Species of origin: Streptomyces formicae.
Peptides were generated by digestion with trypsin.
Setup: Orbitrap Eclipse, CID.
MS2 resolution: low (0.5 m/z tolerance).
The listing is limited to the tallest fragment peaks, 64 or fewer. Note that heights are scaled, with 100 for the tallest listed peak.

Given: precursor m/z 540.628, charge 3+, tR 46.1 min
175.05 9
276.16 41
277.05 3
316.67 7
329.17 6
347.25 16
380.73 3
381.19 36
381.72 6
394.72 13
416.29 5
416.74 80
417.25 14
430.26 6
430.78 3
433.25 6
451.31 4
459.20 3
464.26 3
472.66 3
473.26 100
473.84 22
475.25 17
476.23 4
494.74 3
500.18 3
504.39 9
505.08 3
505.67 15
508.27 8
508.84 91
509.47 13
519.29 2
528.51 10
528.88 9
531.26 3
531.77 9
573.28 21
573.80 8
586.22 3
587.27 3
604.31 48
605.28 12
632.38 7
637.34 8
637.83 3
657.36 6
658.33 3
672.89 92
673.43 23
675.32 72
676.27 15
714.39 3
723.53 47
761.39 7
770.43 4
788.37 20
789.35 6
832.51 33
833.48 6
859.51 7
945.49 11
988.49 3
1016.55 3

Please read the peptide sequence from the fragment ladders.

The uncharged mass of the precursor at m/z 540.628 (3+) is 1618.862 Da.

The y-ion series, read from the C-terminus, with a start of 19.018 (water plus a proton):
y1 175.05: +156.03 = R
y2 276.16: +101.11 = T
y3 347.25: +71.09 = A
y4 475.25: +128.00 = Q
y5 604.31: +129.06 = E
y6 675.32: +71.01 = A
y7 788.37: +113.05 = L/I
y8 859.51: +71.14 = A
y9 988.49: +128.98 = E
From the last y ion to the whole peptide (MH+): 631.38 = unidentified residues

b series, reading in from the N-terminus, initial value a proton (1.007):
b1 433.25: +432.24 = Q with the terminal +304.21
b2 504.39: +71.14 = A
b3 632.38: +127.99 = Q
b4 761.39: +129.01 = E
b5 832.51: +71.12 = A
b6 945.49: +112.98 = L/I
b7 1016.55: +71.06 = A

Peptide: [+304.2071]-QAQEAIAEQATR | calculated mass: 1618.860 Da. The mass differences alone cannot distinguish L from I.

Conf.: 99%
Peak labels: y1 175.05, y2 276.16, y3 347.25, b4^2 381.19, y7^2 394.72, b5^2 416.74, y8^2 430.26, b1 433.25, b6-18^2 464.26, b6^2 473.26, y4 475.25, y9^2 494.74, b2 504.39, b7^2 508.84, b8^2 573.28, y5-17 587.27, y5 604.31, y5 iso1 605.28, b3 632.38, b9^2 637.34, y6-18 657.36, b10^2 672.89, y6 675.32, y6 iso1 676.27, b11-18^2 714.39, b11^2 723.53, b4 761.39, y7-18 770.43, y7 788.37, y7 iso1 789.35, b5 832.51, b5 iso1 833.48, y8 859.51, b6 945.49, y9 988.49, b7 1016.55